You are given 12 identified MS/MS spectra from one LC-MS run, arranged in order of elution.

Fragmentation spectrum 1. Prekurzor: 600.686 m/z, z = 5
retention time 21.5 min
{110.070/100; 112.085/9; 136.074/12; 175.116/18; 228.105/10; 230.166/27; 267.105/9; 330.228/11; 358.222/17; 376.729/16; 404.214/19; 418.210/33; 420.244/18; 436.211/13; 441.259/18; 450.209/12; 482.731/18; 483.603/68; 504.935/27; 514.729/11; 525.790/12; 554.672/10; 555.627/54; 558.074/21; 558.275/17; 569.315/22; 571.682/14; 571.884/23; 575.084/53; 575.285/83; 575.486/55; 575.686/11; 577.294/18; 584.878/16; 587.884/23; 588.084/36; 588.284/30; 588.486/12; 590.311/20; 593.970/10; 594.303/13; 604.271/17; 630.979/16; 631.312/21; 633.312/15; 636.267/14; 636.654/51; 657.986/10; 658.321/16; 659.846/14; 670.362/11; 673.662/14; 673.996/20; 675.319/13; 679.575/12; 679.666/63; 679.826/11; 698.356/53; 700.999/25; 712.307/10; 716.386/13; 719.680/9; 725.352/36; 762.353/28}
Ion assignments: 175.116 is y1, 376.729 is y4++, 420.244 is y5++, 504.935 is y10+++, 657.986 is y14+++, 700.999 is y15+++, 358.222 is b1, 633.312 is b3, 762.353 is b4, 450.209 is b5++, 514.729 is b6++, 636.267 is b8++, 441.259 is b2-CH4SO, 569.315 is b3-CH4SO, 698.356 is b4-CH4SO, 330.228 is a1, 587.884 is p-CH4SO^5, 110.070 is imm H, 112.085 is imm R-NH3, 136.074 is imm Y, 230.166 is whole tag, 588.084 is p-CH4SO^5 isotope, 588.284 is p-CH4SO^5 2nd isotope, 588.486 is p-CH4SO^5 3rd isotope, 658.321 is y14+++ isotope
Potential peptides:
* [TMT6plex]-QM[Oxidation]QEHEQDSELREQM[Oxidation]SGYK[TMT6plex]R, probability 90%
Mods: a TMT 6/10/11-plex tag on the N-terminus, oxidation on M2, oxidation on M15 and a TMT 6/10/11-plex tag on K19 | Cleavages seen: 10 of 19

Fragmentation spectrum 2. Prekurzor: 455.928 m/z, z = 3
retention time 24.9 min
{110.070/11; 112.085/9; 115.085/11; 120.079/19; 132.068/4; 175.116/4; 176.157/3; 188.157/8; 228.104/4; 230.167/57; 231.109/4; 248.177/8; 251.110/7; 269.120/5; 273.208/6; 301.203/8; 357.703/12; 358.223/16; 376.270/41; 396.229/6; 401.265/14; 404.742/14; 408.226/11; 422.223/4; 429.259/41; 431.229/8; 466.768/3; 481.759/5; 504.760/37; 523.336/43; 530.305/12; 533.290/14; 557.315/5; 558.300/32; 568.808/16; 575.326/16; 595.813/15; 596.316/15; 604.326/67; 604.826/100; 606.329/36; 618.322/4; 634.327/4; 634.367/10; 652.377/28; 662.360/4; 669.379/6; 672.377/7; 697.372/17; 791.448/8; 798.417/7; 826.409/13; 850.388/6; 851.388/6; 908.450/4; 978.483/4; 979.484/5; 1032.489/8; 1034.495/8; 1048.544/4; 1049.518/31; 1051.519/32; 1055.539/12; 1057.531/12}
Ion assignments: 376.270 is y1, 523.336 is y2, 652.377 is y3, 404.742 is y4++, 533.290 is y7++, 301.203 is b1, 358.223 is b2, 429.259 is b3, 558.300 is b4, 357.703 is b5++, 422.223 is b6++, 634.367 is y3-H2O, 791.448 is y4-NH3, 396.229 is y4-NH3++, 1048.544 is y7-NH3, 697.372 is b5-NH3, 826.409 is b6-NH3, 273.208 is a1, 401.265 is a3, 530.305 is a4, 112.085 is imm R-NH3, 120.079 is imm F, 230.167 is whole tag
Potential peptides:
* [TMT6plex]-AGAEREFK[TMT6plex], probability 99%
Mods: a TMT 6/10/11-plex tag on the N-terminus and a TMT 6/10/11-plex tag on K8 | Cleavages seen: 7 of 7

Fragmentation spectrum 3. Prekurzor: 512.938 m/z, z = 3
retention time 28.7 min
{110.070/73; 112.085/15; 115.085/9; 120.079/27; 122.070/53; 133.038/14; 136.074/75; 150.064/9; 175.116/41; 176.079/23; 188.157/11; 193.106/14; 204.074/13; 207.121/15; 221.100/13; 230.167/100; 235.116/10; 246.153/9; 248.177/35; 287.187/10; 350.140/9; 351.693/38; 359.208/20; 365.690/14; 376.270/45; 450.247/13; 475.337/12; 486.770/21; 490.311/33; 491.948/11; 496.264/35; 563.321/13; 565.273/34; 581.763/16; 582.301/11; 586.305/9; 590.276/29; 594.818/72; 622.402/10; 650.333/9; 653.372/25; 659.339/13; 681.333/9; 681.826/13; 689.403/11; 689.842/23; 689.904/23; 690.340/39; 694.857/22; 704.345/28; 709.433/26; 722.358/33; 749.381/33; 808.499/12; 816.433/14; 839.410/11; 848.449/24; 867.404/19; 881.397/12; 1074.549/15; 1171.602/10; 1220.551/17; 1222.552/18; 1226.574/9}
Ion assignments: 376.270 is y1, 490.311 is y2, 653.372 is y3, 816.433 is y4, 486.770 is y5++, 287.187 is b1, 450.247 is b2, 565.273 is b3, 704.345 is b4-NH3, 867.404 is b5-NH3, 112.085 is imm R-NH3, 136.074 is imm Y, 230.167 is whole tag
Potential peptides:
* [TMT6plex]-GYDRYYNK[TMT6plex], probability 99%
Mods: a TMT 6/10/11-plex tag on the N-terminus and a TMT 6/10/11-plex tag on K8 | Cleavages seen: 7 of 7

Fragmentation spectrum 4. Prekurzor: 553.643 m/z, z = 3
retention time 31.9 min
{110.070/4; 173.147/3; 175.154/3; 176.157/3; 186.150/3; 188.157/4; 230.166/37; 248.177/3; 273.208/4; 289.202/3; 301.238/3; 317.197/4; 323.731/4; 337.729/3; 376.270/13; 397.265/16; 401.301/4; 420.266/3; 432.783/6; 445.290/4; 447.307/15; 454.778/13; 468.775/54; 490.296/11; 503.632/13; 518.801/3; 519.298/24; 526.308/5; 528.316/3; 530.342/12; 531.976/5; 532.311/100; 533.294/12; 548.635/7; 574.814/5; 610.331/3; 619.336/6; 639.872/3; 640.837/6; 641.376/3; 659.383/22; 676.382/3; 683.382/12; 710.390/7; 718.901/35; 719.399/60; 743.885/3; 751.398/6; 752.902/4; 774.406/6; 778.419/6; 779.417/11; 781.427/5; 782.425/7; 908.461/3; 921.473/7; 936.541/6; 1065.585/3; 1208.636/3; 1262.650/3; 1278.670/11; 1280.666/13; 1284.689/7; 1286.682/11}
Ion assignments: 376.270 is y1, 447.307 is y2, 317.197 is b1, 337.729 is b2++, 936.541 is b4, 468.775 is b4++, 1065.585 is b5, 533.294 is b5++, 530.342 is y3-CH4SO, 659.383 is y4-CH4SO, 774.406 is y5-CH4SO, 921.473 is y6-CH4SO, 289.202 is a1, 532.311 is p-CH4SO+++, 230.166 is whole tag
Potential peptides:
* [TMT6plex]-SK[TMT6plex]FDEM[Oxidation]AK[TMT6plex], probability 99%
Mods: a TMT 6/10/11-plex tag on the N-terminus, a TMT 6/10/11-plex tag on K2, oxidation on M6 and a TMT 6/10/11-plex tag on K8 | Cleavages seen: 6 of 7

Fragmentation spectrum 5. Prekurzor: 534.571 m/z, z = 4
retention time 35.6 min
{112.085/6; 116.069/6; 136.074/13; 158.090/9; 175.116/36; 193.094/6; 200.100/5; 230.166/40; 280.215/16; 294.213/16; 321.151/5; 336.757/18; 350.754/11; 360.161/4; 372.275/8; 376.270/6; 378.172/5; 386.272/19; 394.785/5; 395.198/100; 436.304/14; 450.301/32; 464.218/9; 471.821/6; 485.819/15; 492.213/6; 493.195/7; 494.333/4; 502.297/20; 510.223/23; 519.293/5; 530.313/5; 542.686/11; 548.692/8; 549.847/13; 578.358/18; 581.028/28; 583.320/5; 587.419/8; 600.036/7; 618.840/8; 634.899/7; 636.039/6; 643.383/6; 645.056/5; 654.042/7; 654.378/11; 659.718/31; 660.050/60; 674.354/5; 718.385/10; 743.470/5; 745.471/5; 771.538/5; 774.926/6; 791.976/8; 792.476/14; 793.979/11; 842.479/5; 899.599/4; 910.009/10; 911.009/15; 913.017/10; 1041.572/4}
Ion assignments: 175.116 is y1, 395.198 is y3, 510.223 is y4, 519.293 is y7++, 583.320 is y8++, 618.840 is y9++, 718.385 is y11++, 774.926 is y12++, 587.419 is b1, 294.213 is b1++, 350.754 is b2++, 771.538 is b3, 386.272 is b3++, 899.599 is b4, 450.301 is b4++, 485.819 is b5++, 549.847 is b6++, 578.358 is b7++, 634.899 is b8++, 542.686 is b9+++, 581.028 is b10+++, 600.036 is b11+++, 158.090 is y1-NH3, 321.151 is y2-NH3, 378.172 is y3-NH3, 492.213 is y4-H2O, 493.195 is y4-NH3, 674.354 is y10-NH3++, 530.313 is p-NH3++++, 200.100 is internal AQ, 112.085 is imm R-NH3, 136.074 is imm Y, 230.166 is whole tag
Potential peptides:
* [TMT6plex]-K[TMT6plex]IAQAQGLK[TMT6plex]DGYR, probability 99%
Mods: a TMT 6/10/11-plex tag on the N-terminus, a TMT 6/10/11-plex tag on K1 and a TMT 6/10/11-plex tag on K9 | Cleavages seen: 12 of 12

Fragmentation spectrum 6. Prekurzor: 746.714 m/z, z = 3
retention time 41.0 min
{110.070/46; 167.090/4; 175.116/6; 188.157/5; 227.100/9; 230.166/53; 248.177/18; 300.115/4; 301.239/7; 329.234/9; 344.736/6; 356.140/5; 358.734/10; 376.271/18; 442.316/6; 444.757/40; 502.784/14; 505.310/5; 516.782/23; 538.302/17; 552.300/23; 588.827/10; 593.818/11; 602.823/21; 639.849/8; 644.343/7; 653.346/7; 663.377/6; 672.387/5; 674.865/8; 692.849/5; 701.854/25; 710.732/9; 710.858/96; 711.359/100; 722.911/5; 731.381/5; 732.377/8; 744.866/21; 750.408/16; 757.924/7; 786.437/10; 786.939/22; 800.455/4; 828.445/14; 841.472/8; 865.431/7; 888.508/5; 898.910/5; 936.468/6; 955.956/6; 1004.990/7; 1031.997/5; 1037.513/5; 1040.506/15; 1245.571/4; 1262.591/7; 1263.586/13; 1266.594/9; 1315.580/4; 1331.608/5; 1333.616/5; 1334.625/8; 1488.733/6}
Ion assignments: 376.271 is y1, 505.310 is y2, 663.377 is y4, 750.408 is y5, 865.431 is y6, 936.468 is y7, 1037.513 is y8, 898.910 is y14++, 329.234 is b1, 442.316 is b2, 1488.733 is b11, 744.866 is b11++, 828.445 is b5-NH3, 301.239 is a1, 230.166 is whole tag
Potential peptides:
* [TMT6plex]-VLC[Carbamidomethyl]SRPC[Carbamidomethyl]VTADSGTEK[TMT6plex], probability 90%
Mods: a TMT 6/10/11-plex tag on the N-terminus, carbamidomethylation on C3, carbamidomethylation on C7 and a TMT 6/10/11-plex tag on K16 | Cleavages seen: 9 of 15

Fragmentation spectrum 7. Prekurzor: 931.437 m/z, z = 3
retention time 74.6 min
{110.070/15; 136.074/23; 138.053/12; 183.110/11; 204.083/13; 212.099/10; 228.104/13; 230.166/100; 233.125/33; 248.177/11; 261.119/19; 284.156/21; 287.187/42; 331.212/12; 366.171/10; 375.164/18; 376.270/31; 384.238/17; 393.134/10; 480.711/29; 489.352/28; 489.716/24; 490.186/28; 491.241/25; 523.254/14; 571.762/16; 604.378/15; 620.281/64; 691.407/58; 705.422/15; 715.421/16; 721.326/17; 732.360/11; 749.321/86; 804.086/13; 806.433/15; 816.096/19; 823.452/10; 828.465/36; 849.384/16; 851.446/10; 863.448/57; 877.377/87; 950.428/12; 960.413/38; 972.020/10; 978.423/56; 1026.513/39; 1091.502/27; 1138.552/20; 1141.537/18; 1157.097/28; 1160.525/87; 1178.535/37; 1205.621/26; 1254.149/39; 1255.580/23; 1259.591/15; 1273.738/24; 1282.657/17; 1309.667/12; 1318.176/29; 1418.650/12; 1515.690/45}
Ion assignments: 604.378 is y3, 691.407 is y4, 806.433 is y5, 863.448 is y6, 1026.513 is y7, 1141.537 is y8, 1255.580 is y9, 1418.650 is y10, 1515.690 is y11, 331.212 is b1, 491.241 is b2, 620.281 is b3, 749.321 is b4, 877.377 is b5, 978.423 is b6, 1091.502 is b7, 1178.535 is b8, 960.413 is b6-H2O, 1160.525 is b8-H2O, 1259.591 is b9-H2O, 721.326 is a4, 849.384 is a5, 950.428 is a6, 233.125 is internal PY-CO, 261.119 is internal PY, 284.156 is internal SVP, 393.134 is internal YND, 490.186 is internal PYND, 136.074 is imm Y, 230.166 is whole tag
Potential peptides:
* [TMT6plex]-TC[Carbamidomethyl]EEQTLSVPYNDYGDSK[TMT6plex]DI, probability 99%
Mods: a TMT 6/10/11-plex tag on the N-terminus, carbamidomethylation on C2 and a TMT 6/10/11-plex tag on K18 | Cleavages seen: 17 of 19

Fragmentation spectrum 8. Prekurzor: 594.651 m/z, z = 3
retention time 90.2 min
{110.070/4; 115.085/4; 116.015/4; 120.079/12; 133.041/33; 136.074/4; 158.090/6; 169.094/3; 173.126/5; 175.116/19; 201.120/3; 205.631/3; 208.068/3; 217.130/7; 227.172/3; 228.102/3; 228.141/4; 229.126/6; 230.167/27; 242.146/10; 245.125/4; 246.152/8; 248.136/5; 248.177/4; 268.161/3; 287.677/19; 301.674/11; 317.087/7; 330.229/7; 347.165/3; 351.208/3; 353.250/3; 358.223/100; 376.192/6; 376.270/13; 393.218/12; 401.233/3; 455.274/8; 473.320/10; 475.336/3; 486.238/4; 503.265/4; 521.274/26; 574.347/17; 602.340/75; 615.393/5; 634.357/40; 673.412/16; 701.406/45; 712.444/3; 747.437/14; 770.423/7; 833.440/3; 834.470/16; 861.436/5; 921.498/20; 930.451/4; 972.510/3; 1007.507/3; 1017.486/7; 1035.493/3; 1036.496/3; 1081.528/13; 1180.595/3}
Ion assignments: 175.116 is y1, 246.152 is y2, 393.218 is y3, 521.274 is y4, 634.357 is y5, 747.437 is y6, 834.470 is y7, 921.498 is y8, 1081.528 is y9, 1180.595 is y10, 358.223 is b1, 455.274 is b2, 602.340 is b3, 701.406 is b4, 861.436 is b5, 1035.493 is b7, 158.090 is y1-NH3, 228.141 is y2-H2O, 229.126 is y2-NH3, 376.192 is y3-NH3, 503.265 is y4-H2O, 930.451 is b6-H2O, 1017.486 is b7-H2O, 330.229 is a1, 574.347 is a3, 673.412 is a4, 833.440 is a5, 1007.507 is a7, 173.126 is internal SL-CO, 201.120 is internal SL, 217.130 is internal PF-CO, 227.172 is internal LL, 242.146 is internal LQ, 245.125 is internal PF, 347.165 is internal QFA, 401.233 is internal SSLL, 120.079 is imm F, 133.041 is imm C(cam), 230.167 is whole tag, 1036.496 is b7 isotope
Potential peptides:
* [TMT6plex]-QPFVC[Carbamidomethyl]SSLLQFAR, probability 99%
Mods: a TMT 6/10/11-plex tag on the N-terminus and carbamidomethylation on C5 | Cleavages seen: 12 of 12

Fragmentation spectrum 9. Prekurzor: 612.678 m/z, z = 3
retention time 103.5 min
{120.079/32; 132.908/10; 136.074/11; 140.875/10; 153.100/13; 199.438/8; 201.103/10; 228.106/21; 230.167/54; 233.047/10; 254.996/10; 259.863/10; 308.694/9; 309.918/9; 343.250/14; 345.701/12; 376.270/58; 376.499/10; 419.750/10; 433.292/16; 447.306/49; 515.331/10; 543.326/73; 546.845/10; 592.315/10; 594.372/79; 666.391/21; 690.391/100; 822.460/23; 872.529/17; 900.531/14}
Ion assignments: 376.270 is y1, 447.306 is y2, 594.372 is y3, 822.460 is y5, 343.250 is b1, 543.326 is b3, 690.391 is b4, 900.531 is b6, 515.331 is a3, 872.529 is a6, 120.079 is imm F, 230.167 is whole tag
Potential peptides:
* [TMT6plex]-IAEFPLNPMFAK[TMT6plex], probability 99%
Mods: a TMT 6/10/11-plex tag on the N-terminus and a TMT 6/10/11-plex tag on K12 | Cleavages seen: 8 of 11

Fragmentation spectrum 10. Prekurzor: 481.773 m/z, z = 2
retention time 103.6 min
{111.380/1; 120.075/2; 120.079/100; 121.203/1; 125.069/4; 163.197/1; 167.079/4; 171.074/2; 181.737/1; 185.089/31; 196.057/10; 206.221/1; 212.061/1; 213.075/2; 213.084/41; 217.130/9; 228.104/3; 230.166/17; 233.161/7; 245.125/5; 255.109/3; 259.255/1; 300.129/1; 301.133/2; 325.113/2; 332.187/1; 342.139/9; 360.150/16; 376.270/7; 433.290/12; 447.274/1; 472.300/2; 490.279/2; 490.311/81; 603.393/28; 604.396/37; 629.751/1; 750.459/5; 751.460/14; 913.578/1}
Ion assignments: 376.270 is y1, 433.290 is y2, 603.393 is y4
Potential peptides:
* [Acetyl]-M[Oxidation]LGGLGK[TMT6plex], probability 85%
* anything else, probability 15%
Mods: acetylation on the N-terminus, oxidation on M1 and a TMT 6/10/11-plex tag on K7 | Cleavages seen: 3 of 6

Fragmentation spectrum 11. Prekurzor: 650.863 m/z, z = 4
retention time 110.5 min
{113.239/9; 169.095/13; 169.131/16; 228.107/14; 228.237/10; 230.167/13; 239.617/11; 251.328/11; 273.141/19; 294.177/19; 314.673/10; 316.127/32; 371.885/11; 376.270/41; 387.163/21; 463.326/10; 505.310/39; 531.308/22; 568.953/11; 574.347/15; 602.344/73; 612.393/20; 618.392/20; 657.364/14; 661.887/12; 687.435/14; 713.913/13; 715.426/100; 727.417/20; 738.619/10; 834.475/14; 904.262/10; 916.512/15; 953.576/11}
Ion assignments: 376.270 is y1, 505.310 is y2, 618.392 is y3, 531.308 is b3, 602.344 is b4, 715.426 is b5, 916.512 is y6-CH4SO, 574.347 is a4, 687.435 is a5, 169.095 is internal PA, 294.177 is internal PPV, 316.127 is internal PAM[Oxidation], 387.163 is internal PAM[Oxidation]A, 230.167 is whole tag
Potential peptides:
* [TMT6plex]-IGMAIPAM[Oxidation]AIPPVIM[Oxidation]NTLEK[TMT6plex], probability 90%
Mods: a TMT 6/10/11-plex tag on the N-terminus, oxidation on M8, oxidation on M15 and a TMT 6/10/11-plex tag on K20 | Cleavages seen: 6 of 19

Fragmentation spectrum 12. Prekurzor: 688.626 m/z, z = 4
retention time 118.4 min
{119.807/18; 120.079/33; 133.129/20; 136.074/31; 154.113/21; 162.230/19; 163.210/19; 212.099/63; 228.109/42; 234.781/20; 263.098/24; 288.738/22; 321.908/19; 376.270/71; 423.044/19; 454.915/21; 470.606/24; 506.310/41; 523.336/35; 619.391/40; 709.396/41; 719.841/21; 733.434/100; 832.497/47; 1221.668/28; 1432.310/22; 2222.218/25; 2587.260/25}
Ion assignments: 376.270 is y1, 523.336 is y2, 709.396 is y4, 506.310 is b2, 619.391 is b3, 733.434 is b4, 832.497 is b5, 212.099 is internal PN, 120.079 is imm F, 136.074 is imm Y
Potential peptides:
* [TMT6plex]-YILNVTPNLPNLFENAGEFK[TMT6plex], probability 90%
Mods: a TMT 6/10/11-plex tag on the N-terminus and a TMT 6/10/11-plex tag on K20 | Cleavages seen: 7 of 19

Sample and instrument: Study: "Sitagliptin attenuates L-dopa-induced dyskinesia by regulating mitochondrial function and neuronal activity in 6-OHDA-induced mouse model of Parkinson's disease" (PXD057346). The specimen is from Mus musculus. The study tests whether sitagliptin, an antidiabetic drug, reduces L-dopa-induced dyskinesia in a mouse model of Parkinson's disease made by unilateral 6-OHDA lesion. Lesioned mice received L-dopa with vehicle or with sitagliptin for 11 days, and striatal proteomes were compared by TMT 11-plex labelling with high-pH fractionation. Sample conditions: run type: fraction series; material: striatum; mixed conditions: vehicle + L-dopa and sitagliptin + L-dopa; fraction: fraction 01. Digested with trypsin. Instrument: Orbitrap Exploris 240; fragmentation: HCD.